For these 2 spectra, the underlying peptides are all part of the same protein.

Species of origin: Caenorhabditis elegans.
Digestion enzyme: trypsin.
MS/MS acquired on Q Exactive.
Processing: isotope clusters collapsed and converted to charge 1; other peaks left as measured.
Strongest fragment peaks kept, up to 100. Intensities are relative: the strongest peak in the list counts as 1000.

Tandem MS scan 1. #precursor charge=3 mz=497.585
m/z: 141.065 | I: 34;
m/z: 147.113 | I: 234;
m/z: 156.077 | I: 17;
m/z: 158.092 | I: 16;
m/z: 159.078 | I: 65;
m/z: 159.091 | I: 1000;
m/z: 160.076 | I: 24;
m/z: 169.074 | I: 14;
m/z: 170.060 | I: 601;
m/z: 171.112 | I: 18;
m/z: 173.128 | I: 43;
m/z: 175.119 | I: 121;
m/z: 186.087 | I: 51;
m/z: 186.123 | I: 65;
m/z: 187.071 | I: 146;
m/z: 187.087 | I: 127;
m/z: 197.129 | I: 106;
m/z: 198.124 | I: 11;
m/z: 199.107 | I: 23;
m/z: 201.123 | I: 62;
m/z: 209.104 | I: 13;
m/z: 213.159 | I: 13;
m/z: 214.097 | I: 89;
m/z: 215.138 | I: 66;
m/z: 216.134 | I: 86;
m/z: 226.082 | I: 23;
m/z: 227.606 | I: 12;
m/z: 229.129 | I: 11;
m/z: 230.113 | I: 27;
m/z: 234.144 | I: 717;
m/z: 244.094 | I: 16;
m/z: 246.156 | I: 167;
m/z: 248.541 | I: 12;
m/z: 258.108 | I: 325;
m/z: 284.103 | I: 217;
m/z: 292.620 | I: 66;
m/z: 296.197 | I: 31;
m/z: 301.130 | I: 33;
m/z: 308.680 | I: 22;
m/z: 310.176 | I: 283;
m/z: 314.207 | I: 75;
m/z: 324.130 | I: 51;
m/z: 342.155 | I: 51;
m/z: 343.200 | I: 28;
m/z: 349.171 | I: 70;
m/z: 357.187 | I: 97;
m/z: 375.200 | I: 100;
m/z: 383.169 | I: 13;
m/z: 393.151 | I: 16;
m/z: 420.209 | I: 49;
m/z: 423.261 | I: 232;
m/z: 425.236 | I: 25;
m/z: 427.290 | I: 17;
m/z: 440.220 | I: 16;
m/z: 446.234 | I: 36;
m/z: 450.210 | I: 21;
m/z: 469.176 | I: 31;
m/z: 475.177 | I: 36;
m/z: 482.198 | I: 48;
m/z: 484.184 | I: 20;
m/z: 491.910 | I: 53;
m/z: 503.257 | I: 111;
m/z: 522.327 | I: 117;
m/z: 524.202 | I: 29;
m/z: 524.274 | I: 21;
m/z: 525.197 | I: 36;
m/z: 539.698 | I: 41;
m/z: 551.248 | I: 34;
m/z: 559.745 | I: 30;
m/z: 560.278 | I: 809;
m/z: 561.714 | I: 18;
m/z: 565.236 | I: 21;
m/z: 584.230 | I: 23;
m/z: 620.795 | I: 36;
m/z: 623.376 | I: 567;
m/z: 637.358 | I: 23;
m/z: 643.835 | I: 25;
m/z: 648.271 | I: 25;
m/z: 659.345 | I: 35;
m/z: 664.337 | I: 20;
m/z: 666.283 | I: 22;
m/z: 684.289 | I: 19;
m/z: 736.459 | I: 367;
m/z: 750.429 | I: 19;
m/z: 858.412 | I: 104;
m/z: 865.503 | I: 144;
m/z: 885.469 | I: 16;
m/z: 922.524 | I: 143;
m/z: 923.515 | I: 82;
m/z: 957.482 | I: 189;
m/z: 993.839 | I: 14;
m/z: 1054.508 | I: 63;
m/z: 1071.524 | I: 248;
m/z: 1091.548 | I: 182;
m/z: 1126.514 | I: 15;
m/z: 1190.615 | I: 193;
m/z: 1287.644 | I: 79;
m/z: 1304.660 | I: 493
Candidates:
- WNVSRPSLMADSK (confident, 99%)
Assignments: y1 147.11 | imm(W) 159.09 | y2-H2O 216.13 | y2 234.14 | b2-NH3 284.10 | b2 301.13 | y3 349.17 | b3-NH3 383.17 | y4 420.21 | prec-NH3^3 491.91 | y5 551.25 | b11-NH3^2 620.80 | y12-H2O^2 643.84 | y6 664.34 | b9-NH3 1054.51 | y10 1091.55 | y11 1190.62 | y12-NH3 1287.64 | y12 1304.66

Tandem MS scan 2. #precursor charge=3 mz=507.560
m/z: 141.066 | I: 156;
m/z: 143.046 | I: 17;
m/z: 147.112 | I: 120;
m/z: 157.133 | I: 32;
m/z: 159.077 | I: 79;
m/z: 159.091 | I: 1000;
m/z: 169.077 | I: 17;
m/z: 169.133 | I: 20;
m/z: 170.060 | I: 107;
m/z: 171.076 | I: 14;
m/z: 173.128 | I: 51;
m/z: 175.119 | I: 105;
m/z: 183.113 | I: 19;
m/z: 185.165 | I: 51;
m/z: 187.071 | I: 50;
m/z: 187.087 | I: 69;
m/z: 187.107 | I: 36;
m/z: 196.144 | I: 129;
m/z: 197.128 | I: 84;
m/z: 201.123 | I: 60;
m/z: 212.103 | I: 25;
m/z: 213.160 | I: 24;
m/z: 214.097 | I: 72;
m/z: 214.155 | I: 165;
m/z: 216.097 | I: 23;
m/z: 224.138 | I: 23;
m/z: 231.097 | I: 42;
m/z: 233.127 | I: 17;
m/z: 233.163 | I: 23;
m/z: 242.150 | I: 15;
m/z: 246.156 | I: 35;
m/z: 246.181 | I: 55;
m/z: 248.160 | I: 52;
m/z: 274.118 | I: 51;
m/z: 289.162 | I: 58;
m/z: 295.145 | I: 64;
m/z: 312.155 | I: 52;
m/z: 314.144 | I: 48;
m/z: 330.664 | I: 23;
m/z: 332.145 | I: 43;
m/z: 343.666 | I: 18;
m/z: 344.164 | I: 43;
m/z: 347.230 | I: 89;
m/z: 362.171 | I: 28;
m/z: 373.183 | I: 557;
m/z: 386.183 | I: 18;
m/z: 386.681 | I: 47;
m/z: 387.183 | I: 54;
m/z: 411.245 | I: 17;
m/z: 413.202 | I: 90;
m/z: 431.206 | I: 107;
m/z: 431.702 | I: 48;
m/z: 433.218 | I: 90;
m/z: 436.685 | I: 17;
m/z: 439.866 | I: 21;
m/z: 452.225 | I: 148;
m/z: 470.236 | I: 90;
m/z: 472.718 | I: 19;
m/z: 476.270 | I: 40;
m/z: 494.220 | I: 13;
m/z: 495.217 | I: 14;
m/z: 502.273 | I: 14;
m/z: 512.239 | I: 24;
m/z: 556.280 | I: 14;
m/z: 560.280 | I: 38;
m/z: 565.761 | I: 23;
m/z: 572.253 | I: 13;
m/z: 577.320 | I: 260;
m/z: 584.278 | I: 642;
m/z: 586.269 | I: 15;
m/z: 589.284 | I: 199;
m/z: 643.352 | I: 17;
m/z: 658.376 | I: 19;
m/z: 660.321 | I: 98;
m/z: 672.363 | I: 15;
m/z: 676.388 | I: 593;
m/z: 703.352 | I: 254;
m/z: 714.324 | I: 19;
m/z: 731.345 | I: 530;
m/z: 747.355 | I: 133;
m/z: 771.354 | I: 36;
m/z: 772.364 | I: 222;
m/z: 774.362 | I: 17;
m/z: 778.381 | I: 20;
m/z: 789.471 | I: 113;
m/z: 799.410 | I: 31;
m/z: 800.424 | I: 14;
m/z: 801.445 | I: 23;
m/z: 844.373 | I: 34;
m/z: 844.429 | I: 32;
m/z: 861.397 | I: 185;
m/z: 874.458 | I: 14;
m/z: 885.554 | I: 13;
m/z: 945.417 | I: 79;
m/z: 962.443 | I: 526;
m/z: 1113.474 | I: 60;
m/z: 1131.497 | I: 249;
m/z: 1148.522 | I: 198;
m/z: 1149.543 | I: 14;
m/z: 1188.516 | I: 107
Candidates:
- ADWWTNSAHYNR (confident, 99%)
Assignments: a2 159.08 | imm(W) 159.09 | y1 175.12 | b2 187.07 | y2 289.16 | y4^2 295.15 | y5^2 330.66 | y7^2 431.21 | y3 452.23 | y8-H2O^2 472.72 | y9-H2O^2 565.76 | y4-NH3 572.25 | y4 589.28 | y5 660.32 | y6 747.36 | y7-NH3 844.37 | y7 861.40 | y8-NH3 945.42 | y8 962.44 | y9-NH3 1131.50 | y9 1148.52

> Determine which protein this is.
Pre-mRNA-splicing factor 8 homolog (prp-8, P34369).